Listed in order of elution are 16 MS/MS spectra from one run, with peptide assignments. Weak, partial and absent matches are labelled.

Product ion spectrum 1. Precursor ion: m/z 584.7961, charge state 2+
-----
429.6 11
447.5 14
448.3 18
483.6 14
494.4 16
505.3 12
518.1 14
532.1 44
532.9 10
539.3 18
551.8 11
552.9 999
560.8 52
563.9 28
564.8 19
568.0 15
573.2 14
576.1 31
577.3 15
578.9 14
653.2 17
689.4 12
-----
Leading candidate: (+229.16)-M(+15.99)AC(+57.02)LLC(+57.02)R [0.90]
Matched peaks: 576.1 [parent-H2O 2+]

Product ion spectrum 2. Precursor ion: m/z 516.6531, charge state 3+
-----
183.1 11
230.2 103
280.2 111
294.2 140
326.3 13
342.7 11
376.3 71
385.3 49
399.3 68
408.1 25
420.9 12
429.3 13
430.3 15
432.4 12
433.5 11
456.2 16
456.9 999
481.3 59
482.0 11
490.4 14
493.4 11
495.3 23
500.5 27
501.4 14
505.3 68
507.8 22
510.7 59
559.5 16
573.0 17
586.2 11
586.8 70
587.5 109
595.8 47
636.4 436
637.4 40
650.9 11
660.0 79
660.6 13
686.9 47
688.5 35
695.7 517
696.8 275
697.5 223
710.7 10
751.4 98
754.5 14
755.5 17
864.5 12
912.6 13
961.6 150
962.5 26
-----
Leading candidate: (+229.16)-K(+229.16)PIDMEK(+229.16) [0.99]
Matched peaks: 456.9 [b4 2+] | 636.4 [y3] | 961.6 [y6] | 294.2 [b1 2+] | 587.5 [b1] | 751.4 [y4] | 586.8 [b6 2+] | 399.3 [b3 2+] | 505.3 [y2] | 510.7 [parent-H2O 3+] | 481.3 [y6 2+] | 637.4 [y3 iso1] | 962.5 [y6 iso1] | 912.6 [b4] | 864.5 [y5]

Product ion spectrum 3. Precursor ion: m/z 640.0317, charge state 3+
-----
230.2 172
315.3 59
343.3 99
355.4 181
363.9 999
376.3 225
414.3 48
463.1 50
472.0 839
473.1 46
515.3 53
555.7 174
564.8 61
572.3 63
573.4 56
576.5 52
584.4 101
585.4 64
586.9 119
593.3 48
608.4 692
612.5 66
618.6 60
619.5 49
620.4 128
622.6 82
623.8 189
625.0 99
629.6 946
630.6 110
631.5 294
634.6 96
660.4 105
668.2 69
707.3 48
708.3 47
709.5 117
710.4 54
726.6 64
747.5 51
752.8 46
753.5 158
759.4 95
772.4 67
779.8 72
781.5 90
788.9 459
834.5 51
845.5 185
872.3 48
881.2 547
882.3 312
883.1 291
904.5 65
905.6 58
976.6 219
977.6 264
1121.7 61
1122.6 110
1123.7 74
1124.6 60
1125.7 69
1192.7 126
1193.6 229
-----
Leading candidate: (+229.16)-IAGLYNDSEPPRK(+229.16) [0.99]
Matched peaks: 363.9 [y4 2+] | 629.6 [y3] | 472.0 [y6 2+] | 788.9 [y12 2+] | 376.3 [y1] | 976.6 [b7] | 1192.7 [b9] | 709.5 [y4-NH3] | 630.6 [y3 iso1] | 584.4 [b4] | 343.3 [b1] | 668.2 [y9 2+] | 612.5 [y3-NH3] | 726.6 [y4] | 710.4 [y4-NH3 iso1] | 747.5 [b5] | 414.3 [b2]

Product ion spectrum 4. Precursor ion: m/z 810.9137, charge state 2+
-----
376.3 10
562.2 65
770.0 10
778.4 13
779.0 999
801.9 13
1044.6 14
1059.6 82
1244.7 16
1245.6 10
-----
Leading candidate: (+229.16)-M(+15.99)AEC(+57.02)YTMLK(+229.16) [0.90]
Matched peaks: 376.3 [y1]

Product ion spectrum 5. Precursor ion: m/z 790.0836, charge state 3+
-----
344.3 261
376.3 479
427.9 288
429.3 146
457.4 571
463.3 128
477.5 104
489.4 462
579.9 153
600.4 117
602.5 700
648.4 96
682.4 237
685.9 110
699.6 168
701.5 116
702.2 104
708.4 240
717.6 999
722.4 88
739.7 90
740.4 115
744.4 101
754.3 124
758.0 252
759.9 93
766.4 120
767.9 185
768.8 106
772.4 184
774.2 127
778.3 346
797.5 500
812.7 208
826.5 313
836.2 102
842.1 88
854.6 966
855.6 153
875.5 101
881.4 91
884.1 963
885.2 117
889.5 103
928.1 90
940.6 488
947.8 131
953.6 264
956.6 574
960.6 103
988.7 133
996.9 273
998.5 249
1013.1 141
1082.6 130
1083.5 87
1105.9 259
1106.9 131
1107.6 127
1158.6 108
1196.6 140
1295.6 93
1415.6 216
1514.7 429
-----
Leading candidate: (+229.16)-NLPQDSNC(+57.02)QEVHDLLK(+229.16) [0.99]
Matched peaks: 717.6 [y4] | 854.6 [y5] | 884.1 [b13 2+] | 602.5 [y3] | 956.6 [y14 2+] | 457.4 [b2] | 797.5 [b5] | 940.6 [b14 2+] | 376.3 [y1] | 489.4 [y2] | 1514.7 [b11] | 826.5 [b12 2+] | 427.9 [y5 2+] | 996.9 [b15 2+] | 953.6 [y6] | 344.3 [b1] | 758.0 [b11 2+] | 998.5 [b7] | 708.4 [b10 2+] | 682.4 [b4] | 1415.6 [b10] | 579.9 [b8 2+] | 855.6 [y5 iso1] | 429.3 [a2] | 1013.1 [y15 2+] | 1082.6 [y7] | 685.9 [y9 2+] | 1158.6 [b8] | 477.5 [y6 2+] | 1083.5 [y7 iso1]

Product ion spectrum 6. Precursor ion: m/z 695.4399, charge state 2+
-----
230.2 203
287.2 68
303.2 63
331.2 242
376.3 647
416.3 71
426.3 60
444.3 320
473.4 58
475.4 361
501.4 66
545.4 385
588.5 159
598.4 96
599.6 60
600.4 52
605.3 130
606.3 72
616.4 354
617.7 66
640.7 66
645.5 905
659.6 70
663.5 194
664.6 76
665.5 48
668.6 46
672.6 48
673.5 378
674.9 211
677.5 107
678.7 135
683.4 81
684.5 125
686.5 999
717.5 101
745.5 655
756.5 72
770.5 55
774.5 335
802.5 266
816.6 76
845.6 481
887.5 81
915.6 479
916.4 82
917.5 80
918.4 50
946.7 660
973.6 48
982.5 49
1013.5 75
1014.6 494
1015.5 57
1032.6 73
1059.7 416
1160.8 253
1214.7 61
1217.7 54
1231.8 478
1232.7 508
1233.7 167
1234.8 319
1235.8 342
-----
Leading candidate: (+229.16)-TLTAEGLVK(+229.16) [0.99]
Matched peaks: 686.5 [parent-H2O 2+] | 645.5 [y4] | 946.7 [y7] | 745.5 [b5] | 376.3 [y1] | 1014.6 [b8] | 845.6 [y6] | 915.6 [b7] | 1059.7 [y8] | 545.4 [b3] | 475.4 [y2] | 616.4 [b4] | 774.5 [y5] | 444.3 [b2] | 802.5 [b6] | 331.2 [b1] | 588.5 [y3] | 717.5 [a5] | 598.4 [b4-H2O] | 916.4 [b7 iso1] | 756.5 [y5-H2O] | 416.3 [a2] | 303.2 [a1] | 426.3 [b2-H2O] | 1015.5 [b8 iso1]

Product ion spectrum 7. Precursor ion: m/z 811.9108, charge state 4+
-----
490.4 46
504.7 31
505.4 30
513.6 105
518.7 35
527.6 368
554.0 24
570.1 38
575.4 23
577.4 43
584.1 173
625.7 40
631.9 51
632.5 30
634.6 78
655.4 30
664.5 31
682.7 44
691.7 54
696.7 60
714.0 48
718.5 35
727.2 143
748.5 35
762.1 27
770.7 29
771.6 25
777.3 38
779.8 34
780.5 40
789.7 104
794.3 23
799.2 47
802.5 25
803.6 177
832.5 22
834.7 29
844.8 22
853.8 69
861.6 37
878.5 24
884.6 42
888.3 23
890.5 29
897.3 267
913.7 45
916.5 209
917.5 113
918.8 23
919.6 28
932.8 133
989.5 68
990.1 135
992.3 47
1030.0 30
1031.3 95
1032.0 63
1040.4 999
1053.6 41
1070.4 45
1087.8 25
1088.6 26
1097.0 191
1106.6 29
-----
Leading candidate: (+229.16)-VYYFNHITNASQWERPSGNSSSGGK(+229.16) [0.99]
Matched peaks: 1040.4 [y18 2+] | 527.6 [b6 2+] | 897.3 [y15 2+] | 916.5 [b5] | 1097.0 [y19 2+] | 584.1 [b7 2+] | 727.2 [b10 2+] | 932.8 [y16 2+] | 917.5 [b5 iso1] | 789.7 [y13 2+] | 1031.3 [y18-H2O 2+] | 490.4 [y3] | 577.4 [y4] | 1053.6 [b6] | 664.5 [y5] | 655.4 [b3] | 1106.6 [y10] | 802.5 [b4]

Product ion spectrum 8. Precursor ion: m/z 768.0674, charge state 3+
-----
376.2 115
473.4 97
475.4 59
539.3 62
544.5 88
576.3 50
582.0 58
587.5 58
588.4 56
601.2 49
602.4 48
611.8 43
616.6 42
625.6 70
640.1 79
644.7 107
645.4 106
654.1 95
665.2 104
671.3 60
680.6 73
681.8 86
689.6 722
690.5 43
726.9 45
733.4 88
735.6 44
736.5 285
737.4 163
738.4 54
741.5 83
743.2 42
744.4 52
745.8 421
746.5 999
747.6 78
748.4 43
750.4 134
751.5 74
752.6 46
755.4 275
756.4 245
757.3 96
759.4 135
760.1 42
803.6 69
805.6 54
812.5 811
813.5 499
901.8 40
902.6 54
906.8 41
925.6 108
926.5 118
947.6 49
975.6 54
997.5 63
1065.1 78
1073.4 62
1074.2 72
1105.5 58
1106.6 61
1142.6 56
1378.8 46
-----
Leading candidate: (+229.16)-VC(+57.02)LC(+57.02)QGSAGSGAIGPVEAAIR [0.90]
Matched peaks: 812.5 [y8] | 689.6 [b12 2+] | 813.5 [y8 iso1] | 745.8 [b13 2+] | 755.4 [y7] | 925.6 [y9] | 644.7 [b11-H2O 2+] | 654.1 [b11 2+] | 625.6 [b10 2+] | 1105.5 [b8] | 744.4 [b4-H2O] | 947.6 [b6]

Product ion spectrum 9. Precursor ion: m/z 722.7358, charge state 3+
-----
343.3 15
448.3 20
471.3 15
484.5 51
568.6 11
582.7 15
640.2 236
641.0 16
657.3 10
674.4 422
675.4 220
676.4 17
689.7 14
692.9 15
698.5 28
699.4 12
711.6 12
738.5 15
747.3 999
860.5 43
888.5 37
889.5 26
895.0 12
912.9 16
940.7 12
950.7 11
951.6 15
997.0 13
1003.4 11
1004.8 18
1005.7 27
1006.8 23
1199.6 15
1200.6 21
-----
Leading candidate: (+229.16)-LQLNLRPVDVDPEC(+57.02)LR [0.99]
Matched peaks: 747.3 [b11 2+] | 674.4 [y5] | 640.2 [b9 2+] | 675.4 [y5 iso1] | 860.5 [b13 2+] | 888.5 [y7] | 698.5 [b4] | 889.5 [y7 iso1] | 1199.6 [y10] | 699.4 [b4 iso1]

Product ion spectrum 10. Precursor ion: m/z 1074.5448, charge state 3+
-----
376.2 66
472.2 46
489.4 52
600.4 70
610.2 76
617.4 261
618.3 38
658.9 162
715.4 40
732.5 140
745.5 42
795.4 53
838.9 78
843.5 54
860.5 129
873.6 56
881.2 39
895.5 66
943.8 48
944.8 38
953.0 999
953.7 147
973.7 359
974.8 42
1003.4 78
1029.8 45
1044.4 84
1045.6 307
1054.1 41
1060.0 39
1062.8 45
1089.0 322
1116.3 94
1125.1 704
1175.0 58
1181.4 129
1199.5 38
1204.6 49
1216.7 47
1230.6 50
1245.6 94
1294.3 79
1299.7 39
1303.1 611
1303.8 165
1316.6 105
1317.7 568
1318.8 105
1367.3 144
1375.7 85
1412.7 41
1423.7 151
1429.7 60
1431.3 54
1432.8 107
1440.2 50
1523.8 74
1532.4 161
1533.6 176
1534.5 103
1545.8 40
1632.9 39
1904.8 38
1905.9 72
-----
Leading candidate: (+229.16)-IEC(+57.02)LQGDRDLC(+57.02)SLDTQDLQDQLK(+229.16) [0.99]
Matched peaks: 953.0 [b14 2+] | 1125.1 [b17 2+] | 1303.1 [b20 2+] | 1317.7 [y9] | 973.7 [y6] | 1089.0 [y16 2+] | 1045.6 [b7] | 617.4 [y3] | 658.9 [b9 2+] | 1423.7 [b22 2+] | 953.7 [y14 2+] | 1367.3 [b21 2+] | 732.5 [y4] | 1181.4 [b18 2+] | 860.5 [y5] | 1432.8 [y10] | 1316.6 [b9] | 1318.8 [y9 iso1] | 1116.3 [b17-H2O 2+] | 1245.6 [b19 2+] | 1375.7 [y21 2+] | 1003.4 [b15 2+] | 838.9 [b12 2+] | 1905.9 [y14] | 600.4 [y3-NH3] | 376.2 [y1] | 895.5 [b13 2+] | 1429.7 [b10] | 1175.0 [y18 2+] | 873.6 [b5] | 1431.3 [y22-H2O 2+] | 843.5 [y5-NH3] | 795.4 [b11 2+] | 489.4 [y2] | 1440.2 [y22 2+] | 1216.7 [y8] | 472.2 [b2] | 745.5 [b4] | 974.8 [y6 iso1] | 1412.7 [b10-NH3] | 1545.8 [y11] | 1632.9 [y12] | 618.3 [y3 iso1]

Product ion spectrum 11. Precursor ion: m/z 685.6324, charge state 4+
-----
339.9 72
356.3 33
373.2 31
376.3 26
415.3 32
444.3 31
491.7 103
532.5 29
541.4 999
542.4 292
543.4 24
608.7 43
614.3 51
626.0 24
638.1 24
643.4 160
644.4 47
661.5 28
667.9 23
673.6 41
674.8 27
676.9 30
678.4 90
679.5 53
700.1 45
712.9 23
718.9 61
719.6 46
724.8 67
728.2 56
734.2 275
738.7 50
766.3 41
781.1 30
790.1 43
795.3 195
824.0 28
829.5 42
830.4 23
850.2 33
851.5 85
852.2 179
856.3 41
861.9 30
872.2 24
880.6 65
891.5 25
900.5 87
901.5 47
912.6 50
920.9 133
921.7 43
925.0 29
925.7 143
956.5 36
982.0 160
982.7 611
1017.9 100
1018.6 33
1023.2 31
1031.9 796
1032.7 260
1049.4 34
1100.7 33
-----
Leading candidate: (+229.16)-GNLEWAPPRPQIIFNVHPAPTR [0.99]
Matched peaks: 541.4 [y5] | 1031.9 [b16 2+] | 542.4 [y5 iso1] | 734.2 [b17 3+] | 795.3 [b12 2+] | 643.4 [b4] | 982.0 [b15 2+] | 920.9 [y16 2+] | 678.4 [y6] | 900.5 [b6] | 851.5 [b13 2+] | 679.5 [y6 iso1] | 644.4 [b4 iso1] | 901.5 [b6 iso1] | 829.5 [b5] | 444.3 [y4] | 891.5 [y8] | 872.2 [y15 2+] | 830.4 [b5 iso1]

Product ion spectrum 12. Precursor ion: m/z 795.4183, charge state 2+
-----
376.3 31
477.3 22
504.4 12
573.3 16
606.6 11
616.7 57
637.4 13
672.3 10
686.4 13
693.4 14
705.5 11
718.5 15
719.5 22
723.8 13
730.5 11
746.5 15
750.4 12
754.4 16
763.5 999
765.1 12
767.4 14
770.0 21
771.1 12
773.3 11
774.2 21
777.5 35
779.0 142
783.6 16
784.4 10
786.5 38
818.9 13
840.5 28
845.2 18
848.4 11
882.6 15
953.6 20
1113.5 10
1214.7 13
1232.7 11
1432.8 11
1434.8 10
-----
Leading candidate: (+229.16)-M(+15.99)MEIFSETK(+229.16) [0.65]; (+229.16)-MM(+15.99)EIFSETK(+229.16) [0.25]
These differ only in where the modification sits.
Matched peaks (first sequence): 786.5 [parent-H2O 2+] | 376.3 [y1] | 840.5 [y5] | 477.3 [y2] | 750.4 [b4] | 1113.5 [b7]

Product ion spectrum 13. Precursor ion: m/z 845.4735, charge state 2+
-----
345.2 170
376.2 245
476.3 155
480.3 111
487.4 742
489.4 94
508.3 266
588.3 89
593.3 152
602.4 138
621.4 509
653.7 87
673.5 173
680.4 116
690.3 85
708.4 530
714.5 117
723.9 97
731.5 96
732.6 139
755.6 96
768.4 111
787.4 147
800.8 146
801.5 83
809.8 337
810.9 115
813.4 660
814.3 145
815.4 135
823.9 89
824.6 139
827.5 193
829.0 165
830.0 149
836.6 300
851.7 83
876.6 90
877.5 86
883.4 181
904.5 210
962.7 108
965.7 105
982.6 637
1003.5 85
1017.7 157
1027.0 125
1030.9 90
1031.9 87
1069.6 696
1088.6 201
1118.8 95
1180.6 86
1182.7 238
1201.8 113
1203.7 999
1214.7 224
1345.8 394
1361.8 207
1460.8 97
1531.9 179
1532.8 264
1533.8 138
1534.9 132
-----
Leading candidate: (+229.16)-DYLSPVLADLAQR [0.99]
Matched peaks: 1203.7 [b9] | 487.4 [y4] | 1069.6 [y10] | 982.6 [y9] | 708.4 [b4] | 621.4 [b3] | 1345.8 [y12] | 836.6 [parent-H2O 2+] | 508.3 [b2] | 1182.7 [y11] | 904.5 [b6] | 1088.6 [b8] | 673.5 [y6 or y12 2+] | 345.2 [b1] | 1017.7 [b7] | 593.3 [a3] | 787.4 [b5-H2O] | 602.4 [y5] | 680.4 [a4] | 480.3 [a2] | 876.6 [a6]

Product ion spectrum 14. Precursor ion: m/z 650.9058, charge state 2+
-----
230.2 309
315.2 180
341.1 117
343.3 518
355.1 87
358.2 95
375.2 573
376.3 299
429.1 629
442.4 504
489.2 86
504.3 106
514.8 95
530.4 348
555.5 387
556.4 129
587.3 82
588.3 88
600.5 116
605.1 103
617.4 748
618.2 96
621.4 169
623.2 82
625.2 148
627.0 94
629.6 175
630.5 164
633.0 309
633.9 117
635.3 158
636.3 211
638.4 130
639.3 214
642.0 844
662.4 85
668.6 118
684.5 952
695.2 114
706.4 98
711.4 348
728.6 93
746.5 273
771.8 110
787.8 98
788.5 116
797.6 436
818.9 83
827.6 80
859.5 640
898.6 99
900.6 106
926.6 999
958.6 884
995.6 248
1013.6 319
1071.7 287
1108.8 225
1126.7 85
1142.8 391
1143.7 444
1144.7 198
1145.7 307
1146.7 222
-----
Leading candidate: (+229.16)-LVLELESLR [0.99]
Matched peaks: 926.6 [b6] | 684.5 [b4] | 958.6 [y8] | 642.0 [parent-H2O 2+] | 617.4 [y5] | 859.5 [y7] | 375.2 [y3] | 343.3 [b1] | 442.4 [b2] | 797.6 [b5] | 555.5 [b3] | 1013.6 [b7] | 746.5 [y6] | 995.6 [b7-H2O] | 1108.8 [b8-H2O] | 315.2 [a1] | 556.4 [b3 iso1] | 504.3 [y4] | 898.6 [a6] | 618.2 [y5 iso1] | 1126.7 [b8]

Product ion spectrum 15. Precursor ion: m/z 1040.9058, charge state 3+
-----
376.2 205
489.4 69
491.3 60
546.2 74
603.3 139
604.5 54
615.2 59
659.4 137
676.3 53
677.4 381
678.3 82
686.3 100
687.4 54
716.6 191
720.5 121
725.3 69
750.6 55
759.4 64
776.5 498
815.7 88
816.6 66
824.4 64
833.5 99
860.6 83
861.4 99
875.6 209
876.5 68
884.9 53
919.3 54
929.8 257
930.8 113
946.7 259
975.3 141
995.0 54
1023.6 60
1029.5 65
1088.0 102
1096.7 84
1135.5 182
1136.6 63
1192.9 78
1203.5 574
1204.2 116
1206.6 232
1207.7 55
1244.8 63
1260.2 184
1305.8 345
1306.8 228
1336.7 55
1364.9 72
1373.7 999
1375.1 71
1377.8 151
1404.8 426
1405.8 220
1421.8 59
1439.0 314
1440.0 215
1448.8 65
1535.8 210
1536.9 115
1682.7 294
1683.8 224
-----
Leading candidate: (+229.16)-STSQNLDSGTDLSFPWILNVLNLK(+229.16) [0.99]
Matched peaks: 1373.7 [b23 2+] | 1203.5 [b20 2+] | 1439.0 [y10] | 1682.7 [b14] | 929.8 [y6] | 1683.8 [b14 iso1] | 1440.0 [y10 iso1] | 1535.8 [b13] | 376.2 [y1] | 716.6 [y4] | 975.3 [b7] | 603.3 [y3] | 1536.9 [b13 iso1] | 930.8 [y6 iso1] | 815.7 [y5] | 1096.7 [b18 2+] | 860.6 [b6] | 489.4 [y2] | 1448.8 [b12] | 759.4 [b13-H2O 2+] | 1244.8 [y20 2+] | 615.2 [b4-H2O] | 1421.8 [y10-NH3] | 604.5 [y3 iso1]

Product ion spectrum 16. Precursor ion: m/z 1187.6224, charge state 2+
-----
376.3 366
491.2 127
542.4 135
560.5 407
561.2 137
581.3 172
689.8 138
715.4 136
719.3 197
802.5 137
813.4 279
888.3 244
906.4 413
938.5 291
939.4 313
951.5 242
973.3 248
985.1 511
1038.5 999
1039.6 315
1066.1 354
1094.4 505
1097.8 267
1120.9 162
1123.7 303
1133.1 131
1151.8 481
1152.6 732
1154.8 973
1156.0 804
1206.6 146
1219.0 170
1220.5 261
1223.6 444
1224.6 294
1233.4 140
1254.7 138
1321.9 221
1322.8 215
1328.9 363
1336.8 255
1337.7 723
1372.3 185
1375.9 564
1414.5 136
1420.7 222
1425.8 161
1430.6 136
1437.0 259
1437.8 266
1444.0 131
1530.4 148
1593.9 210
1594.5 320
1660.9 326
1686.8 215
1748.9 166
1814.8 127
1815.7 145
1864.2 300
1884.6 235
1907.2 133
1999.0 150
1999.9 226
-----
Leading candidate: (+42.01)-SDPAVNAQLDGIISDFEALK(+229.16) [0.90]
Matched peaks: 1038.5 [y7] | 1151.8 [y8] | 1223.6 [b12] | 560.5 [y3] | 376.3 [y1] | 1660.9 [y13-NH3] | 1039.6 [y7 iso1] | 1224.6 [b12 iso1] | 938.5 [b9] | 1437.0 [y11] | 1336.8 [b13] | 951.5 [y6] | 1999.9 [b19 iso1] | 1321.9 [y10] | 1322.8 [y10 iso1] | 1748.9 [y14] | 1999.0 [b19] | 1206.6 [b12-NH3] | 1815.7 [b17 iso1] | 542.4 [y3-H2O] | 1814.8 [b17]

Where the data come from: Sample from Homo sapiens. Sample conditions: run type: fraction series; strain: Jurkat; material: cells; health: T-cell acute lymphoblastic leukemia cell line; time: 4 hours; tmt channels: vehicle (DMSO) x3, ALV1 1 µM, ALV2 1 µM; fraction: 9. Proteolysis: trypsin. Spectra were recorded on Orbitrap Fusion Lumos using CID fragmentation. Low-resolution MS/MS; allow 0.5 m/z on fragment masses.